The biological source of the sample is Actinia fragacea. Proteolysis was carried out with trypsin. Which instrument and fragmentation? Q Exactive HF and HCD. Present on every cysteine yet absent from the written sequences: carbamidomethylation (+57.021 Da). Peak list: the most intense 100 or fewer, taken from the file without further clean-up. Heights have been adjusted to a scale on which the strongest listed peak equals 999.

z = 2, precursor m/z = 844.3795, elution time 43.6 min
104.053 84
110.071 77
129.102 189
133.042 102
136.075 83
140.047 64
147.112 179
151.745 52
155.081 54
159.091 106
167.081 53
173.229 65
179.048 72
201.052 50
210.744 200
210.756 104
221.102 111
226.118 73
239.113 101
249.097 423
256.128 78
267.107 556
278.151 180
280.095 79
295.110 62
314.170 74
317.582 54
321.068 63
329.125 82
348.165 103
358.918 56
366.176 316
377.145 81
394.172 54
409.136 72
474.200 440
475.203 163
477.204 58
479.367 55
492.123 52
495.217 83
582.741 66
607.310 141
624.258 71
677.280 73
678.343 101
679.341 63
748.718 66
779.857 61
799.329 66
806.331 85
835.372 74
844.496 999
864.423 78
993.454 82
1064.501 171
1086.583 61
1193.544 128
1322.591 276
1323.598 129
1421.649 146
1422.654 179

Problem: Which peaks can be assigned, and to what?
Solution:
b2: 267.107
b2-H2O: 249.097
b3: 366.176
y11: 1322.591
y1-H2O: 129.102
y2: 278.151
y12 isotope: 1422.654
y1: 147.112
y9: 1064.501
y12: 1421.649
y5: 607.310
y11 isotope: 1323.598
y10: 1193.544
Imm-W: 159.091
b3-H2O: 348.165
y6: 678.343
a2: 239.113
b7-H2O: 806.331
Imm-M: 104.053
b4: 495.217
y8: 993.454
y7: 864.423
Imm-H: 110.071
p-H2O(2+): 835.372
b6-H2O: 677.280
b5: 624.258
b10-H2O(2+): 582.741
y6 isotope: 679.341
y13(2+): 779.857
b4-H2O: 477.204

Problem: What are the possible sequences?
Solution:
  EHVEEAEWATEVMK (confidence 90%)

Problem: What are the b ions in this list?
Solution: b2, b3, b4 and b5.

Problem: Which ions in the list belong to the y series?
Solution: y1, y2, y5, y6, y7, y8, y9, y10, y11, y12 and y13.